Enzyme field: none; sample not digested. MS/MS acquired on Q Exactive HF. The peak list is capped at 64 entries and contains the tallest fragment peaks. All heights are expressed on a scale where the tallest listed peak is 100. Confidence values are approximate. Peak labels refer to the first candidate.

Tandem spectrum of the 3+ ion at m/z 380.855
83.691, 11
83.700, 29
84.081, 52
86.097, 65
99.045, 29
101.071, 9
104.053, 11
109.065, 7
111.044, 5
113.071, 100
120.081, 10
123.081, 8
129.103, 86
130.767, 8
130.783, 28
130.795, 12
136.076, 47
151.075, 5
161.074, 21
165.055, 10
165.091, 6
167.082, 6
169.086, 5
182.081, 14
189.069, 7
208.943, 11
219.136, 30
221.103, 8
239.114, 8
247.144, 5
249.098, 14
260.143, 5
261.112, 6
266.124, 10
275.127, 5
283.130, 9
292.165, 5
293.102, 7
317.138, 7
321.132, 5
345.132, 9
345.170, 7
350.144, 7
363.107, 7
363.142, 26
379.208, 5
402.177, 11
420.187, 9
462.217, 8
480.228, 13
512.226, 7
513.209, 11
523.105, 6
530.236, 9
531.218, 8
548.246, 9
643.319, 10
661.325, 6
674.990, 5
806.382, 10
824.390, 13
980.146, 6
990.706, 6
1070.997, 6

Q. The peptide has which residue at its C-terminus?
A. Y, that is, tyrosine.

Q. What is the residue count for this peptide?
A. Number of residues: 9.

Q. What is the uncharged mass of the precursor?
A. Using (m/z − 1.00728) × 3, the mass is 1139.543 Da.

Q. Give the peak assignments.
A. y1+ (182.081); y2+ (283.130); y3+ (420.187); y4+ (548.246); y5+ (661.325); y6+ (824.390); b2+ (189.069); b4+ (480.228); y3-H2O+ (402.177); y4-H2O+ (530.236); y4-NH3+ (531.218); y5-H2O+ (643.319); y6-H2O+ (806.382); b4-H2O+ (462.217); a2+ (161.074); internal IQH (379.208); imm(K-NH3) (84.081); imm(L/I) (86.097); imm(Q) (101.071); imm(M) (104.053); imm(Y) (136.076)

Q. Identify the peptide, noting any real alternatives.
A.
  GMKYIQHTY	high